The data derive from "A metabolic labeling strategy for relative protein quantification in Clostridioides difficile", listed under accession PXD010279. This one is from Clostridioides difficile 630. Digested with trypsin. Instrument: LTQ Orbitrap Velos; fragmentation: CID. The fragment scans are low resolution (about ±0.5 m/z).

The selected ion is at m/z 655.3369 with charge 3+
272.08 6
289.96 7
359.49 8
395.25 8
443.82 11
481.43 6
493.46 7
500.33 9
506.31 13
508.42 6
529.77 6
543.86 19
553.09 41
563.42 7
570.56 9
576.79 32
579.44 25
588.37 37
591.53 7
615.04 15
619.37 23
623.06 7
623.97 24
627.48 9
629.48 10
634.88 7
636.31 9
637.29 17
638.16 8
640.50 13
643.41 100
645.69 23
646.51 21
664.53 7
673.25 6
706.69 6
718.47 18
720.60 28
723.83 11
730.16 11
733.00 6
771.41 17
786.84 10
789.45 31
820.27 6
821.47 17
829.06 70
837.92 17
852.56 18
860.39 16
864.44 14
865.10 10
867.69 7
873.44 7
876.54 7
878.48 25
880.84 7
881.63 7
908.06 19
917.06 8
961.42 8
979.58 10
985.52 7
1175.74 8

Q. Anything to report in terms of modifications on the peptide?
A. No, none to report.

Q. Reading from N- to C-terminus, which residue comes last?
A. That is lysine (K).

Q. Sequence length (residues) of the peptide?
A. 20 residues long.

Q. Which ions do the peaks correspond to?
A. 506.31 -> y5, 619.37 -> y6 +L, 821.47 -> y8 +TT, 878.48 -> y9 +G, 979.58 -> y10 +T, 1175.74 -> y12 +PV, 588.37 -> y12(2+), 623.97 -> y13(2+) +A, 733.00 -> y15(2+) +FA, 837.92 -> y17(2+) +PI, 873.44 -> y18(2+) +A, 917.06 -> y19(2+) +S, 500.33 -> b5, 718.47 -> b7 +FA, 985.52 -> b10 +APV, 493.46 -> b10(2+), 543.86 -> b11(2+) +T, 623.06 -> b13(2+) +GT, 730.16 -> b15(2+) +TL, 786.84 -> b16(2+) +N, 852.56 -> b17(2+) +M, 481.43 -> y10-H2O(2+), 579.44 -> y12-H2O(2+), 615.04 -> y13-H2O(2+), 829.06 -> y17-H2O(2+), 908.06 -> y19-H2O(2+), 272.08 -> b3-H2O, 771.41 -> b8-H2O, 563.42 -> b12-H2O(2+), 664.53 -> b14-H2O(2+), 789.45 -> b8 or y16(2+)

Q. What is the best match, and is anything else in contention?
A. MSAPIFAAPVTGTTLNMGGK (confidence 0.99)

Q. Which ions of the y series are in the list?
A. y5, y6, y8, y9, y10, y12, y13, y15, y17, y18 and y19.